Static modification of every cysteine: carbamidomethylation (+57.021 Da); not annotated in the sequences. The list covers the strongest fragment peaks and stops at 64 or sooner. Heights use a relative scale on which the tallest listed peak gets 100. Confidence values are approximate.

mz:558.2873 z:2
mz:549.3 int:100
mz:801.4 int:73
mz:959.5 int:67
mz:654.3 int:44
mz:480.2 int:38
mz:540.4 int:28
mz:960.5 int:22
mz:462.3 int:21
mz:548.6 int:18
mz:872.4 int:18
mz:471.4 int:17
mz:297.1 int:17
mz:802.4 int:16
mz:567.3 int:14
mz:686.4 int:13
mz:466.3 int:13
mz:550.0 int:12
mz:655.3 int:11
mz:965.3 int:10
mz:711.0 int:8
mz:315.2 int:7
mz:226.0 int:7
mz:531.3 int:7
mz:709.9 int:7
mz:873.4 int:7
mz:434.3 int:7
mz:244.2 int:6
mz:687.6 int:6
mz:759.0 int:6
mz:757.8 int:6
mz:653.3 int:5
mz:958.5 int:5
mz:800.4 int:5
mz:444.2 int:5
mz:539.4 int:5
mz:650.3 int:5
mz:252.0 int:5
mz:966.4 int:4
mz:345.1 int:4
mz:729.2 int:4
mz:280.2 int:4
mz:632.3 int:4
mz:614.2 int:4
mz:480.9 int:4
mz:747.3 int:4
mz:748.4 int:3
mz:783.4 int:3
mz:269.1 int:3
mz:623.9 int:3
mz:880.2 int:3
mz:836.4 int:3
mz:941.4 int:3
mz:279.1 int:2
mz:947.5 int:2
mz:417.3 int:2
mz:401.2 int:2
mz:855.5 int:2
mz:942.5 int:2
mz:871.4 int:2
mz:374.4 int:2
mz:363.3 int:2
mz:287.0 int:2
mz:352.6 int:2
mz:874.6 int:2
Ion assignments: 226.0 b3-H2O; 244.2 b3; 280.2 y2; 297.1 b4-H2O; 315.2 b4; 401.2 y6^2+; 434.3 a5; 444.2 b5-H2O; 462.3 b5; 466.3 y3; 471.4 y8-H2O^2+; 480.2 y8^2+; 531.3 b6-H2O; 567.3 y4; 632.3 b7-H2O; 650.3 b7; 654.3 y5; 655.3 y5 isotope; 783.4 y6-H2O; 801.4 y6; 802.4 y6 isotope; 836.4 b8; 855.5 y7-NH3; 872.4 y7; 873.4 y7 isotope; 941.4 y8-H2O; 947.5 b9-H2O; 959.5 y8; 960.5 y8 isotope; 965.3 b9; 966.4 b9 isotope
Candidates:
  GVSAFSTWEK[+4.0251] (prob. 99%)
Mods: a SILAC label on K10
Chemical formula: C51H70[2H]4N12O16
Monoisotopic mass: 1114.5597 Da
Precursor error: +0.3 ppm
Explained intensity: 62%
Cleavages seen: 8 of 9
Precursor neutral mass: 1114.560 Da
Order not shown by the fragments: G1-V2

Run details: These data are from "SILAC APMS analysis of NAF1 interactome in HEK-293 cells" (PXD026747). Source species: Homo sapiens. SILAC (light/medium/heavy) GFP-Trap IP, SDS-PAGE, ten gel slices, in-gel trypsin digestion, nanoLC on LTQ Orbitrap Elite, CID in ion trap. Recorded for this sample: strain: Flp-In T-REx 293; material: cells; time: 3 h induction. Protein cleavage by trypsin. The mass spectrometer was LTQ Orbitrap Elite. Fragment m/z values are accurate only to about 0.5.